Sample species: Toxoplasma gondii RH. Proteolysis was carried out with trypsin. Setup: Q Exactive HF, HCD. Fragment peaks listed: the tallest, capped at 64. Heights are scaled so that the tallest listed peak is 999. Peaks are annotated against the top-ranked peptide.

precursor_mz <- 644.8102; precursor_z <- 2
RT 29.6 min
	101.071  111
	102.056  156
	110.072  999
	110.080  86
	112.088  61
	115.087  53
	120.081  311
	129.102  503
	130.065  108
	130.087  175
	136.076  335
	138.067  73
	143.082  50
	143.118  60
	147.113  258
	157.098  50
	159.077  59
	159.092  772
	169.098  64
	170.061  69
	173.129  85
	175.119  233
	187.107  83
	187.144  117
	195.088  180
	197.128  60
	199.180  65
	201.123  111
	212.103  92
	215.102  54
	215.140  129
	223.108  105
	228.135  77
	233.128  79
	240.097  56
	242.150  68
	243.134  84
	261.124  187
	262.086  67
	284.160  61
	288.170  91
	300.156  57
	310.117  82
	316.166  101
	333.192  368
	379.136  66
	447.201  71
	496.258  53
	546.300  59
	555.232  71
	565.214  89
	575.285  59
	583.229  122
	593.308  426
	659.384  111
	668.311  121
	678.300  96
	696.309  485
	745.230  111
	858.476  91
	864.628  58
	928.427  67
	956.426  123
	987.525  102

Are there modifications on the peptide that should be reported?
No reportable modification.

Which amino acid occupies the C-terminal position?
K, lysine.

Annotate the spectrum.
147.11 -> y1 +K, 333.19 -> y2 +W, 496.26 -> y3 +Y, 593.31 -> y4 +P, 195.09 -> b2 +HG, 310.12 -> b3 +D, 583.23 -> b5 +SW, 696.31 -> b6 +L, 956.43 -> b8 +PY, 129.10 -> y1-H2O, 130.09 -> y1-NH3, 316.17 -> y2-NH3, 379.14 -> b4-H2O, 565.21 -> b5-H2O, 678.30 -> b6-H2O, 555.23 -> a5, 668.31 -> a6, 928.43 -> a8, 233.13 -> int PY-CO, 261.12 -> int PY, 447.20 -> int PYW, 110.07 -> imm. H, 136.08 -> imm. Y, 159.09 -> imm. W

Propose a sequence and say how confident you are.
#1 HGDSWLPYWK (prob. 99%)

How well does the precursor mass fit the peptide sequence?
Theoretical m/z = 644.8091, thus error = +1.7 ppm.

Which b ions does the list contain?
b2, b3, b5, b6 and b8.

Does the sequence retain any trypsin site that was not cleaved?
No, none.